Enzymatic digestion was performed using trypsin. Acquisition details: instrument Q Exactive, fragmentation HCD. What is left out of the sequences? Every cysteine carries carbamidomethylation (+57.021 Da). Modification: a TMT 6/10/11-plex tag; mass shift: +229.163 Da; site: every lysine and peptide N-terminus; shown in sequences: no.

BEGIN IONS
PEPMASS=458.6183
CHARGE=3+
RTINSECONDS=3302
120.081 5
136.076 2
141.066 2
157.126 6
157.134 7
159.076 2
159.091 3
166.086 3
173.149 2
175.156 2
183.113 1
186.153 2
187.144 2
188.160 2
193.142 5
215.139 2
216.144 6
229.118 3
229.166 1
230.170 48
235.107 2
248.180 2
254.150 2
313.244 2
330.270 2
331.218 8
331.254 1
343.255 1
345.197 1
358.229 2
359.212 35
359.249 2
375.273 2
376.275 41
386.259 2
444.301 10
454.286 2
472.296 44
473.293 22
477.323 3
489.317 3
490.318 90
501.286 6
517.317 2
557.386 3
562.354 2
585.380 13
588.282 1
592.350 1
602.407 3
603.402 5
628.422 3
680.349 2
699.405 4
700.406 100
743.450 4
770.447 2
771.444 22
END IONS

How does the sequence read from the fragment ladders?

In neutral form, the 3+ precursor at m/z 458.6183 has a mass of 1372.833 Da.

y ions: C-terminus first, starting mass water plus a proton (19.018):
y1 376.275: +357.257 = K(+229.16)
y2 490.318: +114.043 = N
y3 603.402: +113.084 = L/I
Delta (MH+ - last y): 770.44 = a gap, left open

Start at 1.007 (a proton) and follow the b series from the N-terminus:
b1 359.212: +358.205 = tentatively E, after taking off the terminal +229.16
b2 472.296: +113.084 = L/I
b3 585.380: +113.084 = L/I
b4 700.406: +115.026 = D
b5 771.444: +71.038 = A
Remaining mass between the last b ion and MH+ - H2O: 584.39 = a gap, left open

So far the sequence reads [358.205 Da]LLDALNK, with masses in place of the unread parts. L is written for L/I.

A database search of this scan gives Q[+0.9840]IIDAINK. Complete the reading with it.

358.205 = [+229.1629]-Q[+0.9840] (calculated 358.206)
Total: 1372.833 Da calculated, 1372.833 Da from the precursor.

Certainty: firm, 99%
Fragment assignments:
  229.12 internal-ID
  230.17 intact tag
  331.22 a1+
  359.21 b1+
  359.25 y1-NH3+
  376.28 y1+
  444.30 a2+
  454.29 b2-H2O+
  472.30 b2+
  473.29 y2-NH3+
  490.32 y2+
  557.39 a3+
  585.38 b3+
  603.40 y3+
  700.41 b4+
  743.45 a5+
  771.44 b5+